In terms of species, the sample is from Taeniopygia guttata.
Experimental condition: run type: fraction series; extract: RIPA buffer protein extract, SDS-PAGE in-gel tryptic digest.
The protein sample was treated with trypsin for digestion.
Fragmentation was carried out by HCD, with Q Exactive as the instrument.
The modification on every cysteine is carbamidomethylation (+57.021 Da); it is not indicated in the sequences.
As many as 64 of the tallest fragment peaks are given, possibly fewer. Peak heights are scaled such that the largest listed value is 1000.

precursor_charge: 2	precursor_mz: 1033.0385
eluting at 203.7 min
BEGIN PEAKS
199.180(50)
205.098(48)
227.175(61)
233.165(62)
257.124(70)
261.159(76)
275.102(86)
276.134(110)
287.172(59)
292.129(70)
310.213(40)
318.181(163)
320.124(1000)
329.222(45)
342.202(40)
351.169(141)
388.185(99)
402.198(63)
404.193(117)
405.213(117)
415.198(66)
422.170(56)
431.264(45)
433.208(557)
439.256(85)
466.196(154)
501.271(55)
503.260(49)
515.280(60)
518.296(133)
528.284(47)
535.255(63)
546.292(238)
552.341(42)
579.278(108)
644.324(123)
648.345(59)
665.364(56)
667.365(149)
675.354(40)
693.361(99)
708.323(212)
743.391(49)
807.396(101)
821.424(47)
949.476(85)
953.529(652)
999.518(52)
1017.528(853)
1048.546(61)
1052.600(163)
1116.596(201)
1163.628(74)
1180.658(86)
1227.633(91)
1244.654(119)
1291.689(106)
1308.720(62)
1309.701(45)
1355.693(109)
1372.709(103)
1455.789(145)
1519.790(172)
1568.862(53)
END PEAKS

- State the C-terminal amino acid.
  Residue: lysine (K).

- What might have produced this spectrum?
  DGFLLFQQVPLVEIDGM(ox)K
Assignment confidence: 99%

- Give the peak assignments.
  199.180 internal-LL-CO
205.098 internal-GF
227.175 internal-LL
233.165 internal-FL-CO
257.124 internal-QQ
261.159 internal-FL
276.134 internal-FQ
287.172 y3-CH4SO
292.129 a3
310.213 internal-VPL
318.181 internal-GFL
320.124 b3
342.202 internal-LVE
351.169 y3
402.198 y4-CH4SO
404.193 internal-FQQ
405.213 a4
415.198 b4-H2O
431.264 internal-GFLL
433.208 b4
439.256 internal-PLVE
466.196 y4
503.260 internal-FQQV
515.280 y5-CH4SO
518.296 a5
528.284 b5-H2O
546.292 b5
552.341 internal-PLVEI
579.278 y5
644.324 y6-CH4SO
665.364 a6
667.365 internal-PLVEID
675.354 b6-H2O
693.361 b6
708.323 y6
743.391 y7-CH4SO
807.396 y7
821.424 b7
949.476 b8
953.529 y9-CH4SO
999.518 y9-H2O
1017.528 y9
1048.546 b9
1052.600 y10-CH4SO
1116.596 y10
1180.658 y11-CH4SO
1227.633 y11-NH3
1244.654 y11
1308.720 y12-CH4SO
1355.693 y12-NH3
1372.709 y12
1455.789 y13-CH4SO
1519.790 y13
1568.862 y14-CH4SO

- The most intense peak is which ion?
  The peak at m/z 320.124 belongs to b3, i.e. the first 3 residues (DGF), charge 1+.

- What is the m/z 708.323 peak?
  The peak at m/z 708.323 is the ion y6, which here means the last 6 residues (EIDGMK), charge 1+.

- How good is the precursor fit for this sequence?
  The mass error is +1.1 ppm, as the calculated m/z is 1033.0374.